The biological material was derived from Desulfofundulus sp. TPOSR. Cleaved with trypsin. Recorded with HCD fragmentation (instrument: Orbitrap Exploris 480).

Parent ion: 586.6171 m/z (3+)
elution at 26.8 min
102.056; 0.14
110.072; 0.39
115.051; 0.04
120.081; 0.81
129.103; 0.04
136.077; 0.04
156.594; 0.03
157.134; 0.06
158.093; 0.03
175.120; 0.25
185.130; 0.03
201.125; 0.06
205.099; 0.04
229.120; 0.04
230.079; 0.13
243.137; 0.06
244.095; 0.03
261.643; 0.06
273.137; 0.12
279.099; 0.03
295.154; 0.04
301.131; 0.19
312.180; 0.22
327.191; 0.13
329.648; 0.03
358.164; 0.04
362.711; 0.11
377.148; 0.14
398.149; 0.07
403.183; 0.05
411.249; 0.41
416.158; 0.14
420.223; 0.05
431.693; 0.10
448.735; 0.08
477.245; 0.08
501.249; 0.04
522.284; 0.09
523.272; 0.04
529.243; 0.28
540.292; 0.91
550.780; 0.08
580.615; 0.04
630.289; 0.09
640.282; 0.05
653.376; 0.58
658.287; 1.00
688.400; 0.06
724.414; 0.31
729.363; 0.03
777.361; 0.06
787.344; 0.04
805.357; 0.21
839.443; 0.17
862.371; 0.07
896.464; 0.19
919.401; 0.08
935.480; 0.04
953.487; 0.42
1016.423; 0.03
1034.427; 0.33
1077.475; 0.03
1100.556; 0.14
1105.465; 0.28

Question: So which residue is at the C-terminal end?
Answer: Arginine, i.e. R.

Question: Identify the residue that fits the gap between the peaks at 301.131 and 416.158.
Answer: Gap of 115.027 observed, consistent with residue mass 115.027 for aspartate (D).

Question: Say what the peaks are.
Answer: 175.120 y1, 312.180 y2, 156.594 y2^2, 411.249 y3, 540.292 y4, 653.376 y5, 327.191 y5^2, 724.414 y6, 362.711 y6^2, 839.443 y7, 420.223 y7^2, 896.464 y8, 448.735 y8^2, 953.487 y9, 477.245 y9^2, 1100.556 y10, 550.780 y10^2, 729.363 y13^2, 301.131 b2, 416.158 b3, 529.243 b4, 658.287 b5, 329.648 b5^2, 805.357 b6, 403.183 b6^2, 862.371 b7, 431.693 b7^2, 919.401 b8, 1034.427 b9, 1105.465 b10, 158.093 y1-NH3, 295.154 y2-NH3, 522.284 y4-H2O, 261.643 y4-H2O^2, 935.480 y9-H2O, 398.149 b3-H2O, 640.282 b5-H2O, 787.344 b6-H2O, 1016.423 b9-H2O, 273.137 a2, 501.249 a4, 630.289 a5, 777.361 a6, 1077.475 a10, 580.615 p-H2O^3, 115.051 int GG, 157.134 int AL-CO, 185.130 int AL, 201.125 int DL-CO, 205.099 int FG, 229.120 int DL, 230.079 int GGD, 243.137 int LE, 244.095 int GDA, 279.099 int YD, 358.164 int DLE, 377.148 int FGGD, 102.056 imm(E), 110.072 imm(H), 120.081 imm(F), 136.077 imm(Y)

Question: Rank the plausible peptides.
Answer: {"HYDLEFGGDALEVHR": "99%"}